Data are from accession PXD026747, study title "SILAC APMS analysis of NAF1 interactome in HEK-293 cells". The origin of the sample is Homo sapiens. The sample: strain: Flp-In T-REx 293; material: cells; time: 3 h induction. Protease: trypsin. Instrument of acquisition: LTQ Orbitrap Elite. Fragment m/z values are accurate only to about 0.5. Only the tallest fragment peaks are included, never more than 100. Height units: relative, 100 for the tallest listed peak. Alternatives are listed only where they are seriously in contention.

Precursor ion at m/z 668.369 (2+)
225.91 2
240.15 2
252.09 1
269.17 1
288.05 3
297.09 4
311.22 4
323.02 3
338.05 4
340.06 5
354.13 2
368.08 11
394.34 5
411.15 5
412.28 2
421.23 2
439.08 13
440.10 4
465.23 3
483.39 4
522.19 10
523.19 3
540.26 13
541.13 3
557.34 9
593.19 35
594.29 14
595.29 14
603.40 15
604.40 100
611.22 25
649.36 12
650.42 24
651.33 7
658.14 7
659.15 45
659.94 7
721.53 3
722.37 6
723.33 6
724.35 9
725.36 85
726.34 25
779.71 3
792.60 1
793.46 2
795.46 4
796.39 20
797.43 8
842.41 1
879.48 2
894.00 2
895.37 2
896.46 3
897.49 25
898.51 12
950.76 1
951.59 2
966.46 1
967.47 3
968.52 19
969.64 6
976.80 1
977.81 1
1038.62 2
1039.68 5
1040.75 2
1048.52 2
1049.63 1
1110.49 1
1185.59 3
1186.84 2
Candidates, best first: {"GAPAAATAPAPTAHK[+4.0251]": "99%"}
Molecular formula: C58H90[2H]4N18O18 | Calculated monoisotopic mass: 1334.7245 Da | Matched intensity: 74% | Bonds covered: 9 of 14 | Protein match: Histone H1.10 (H1-10, Q92522) | Location: 129-143
Fragment matches: [(288.05, "y2"), (297.09, "b4"), (340.06, "a5"), (368.08, "b5"), (411.15, "a6"), (421.23, "b6-H2O"), (439.08, "b6"), (440.10, "b6 isotope"), (522.19, "b7-H2O"), (523.19, "b7-H2O isotope"), (540.26, "b7"), (541.13, "b7 isotope"), (557.34, "y5"), (593.19, "b14++ or b8-H2O"), (595.29, "y13-H2O++"), (604.40, "y13++"), (611.22, "b8"), (659.15, "precursor-H2O++"), (725.36, "y7"), (726.34, "y7 isotope"), (796.39, "y8"), (797.43, "y8 isotope"), (879.48, "y9-H2O"), (897.49, "y9"), (898.51, "y9 isotope"), (968.52, "y10"), (969.64, "y10 isotope"), (1048.52, "b13"), (1049.63, "b13 isotope"), (1185.59, "b14")]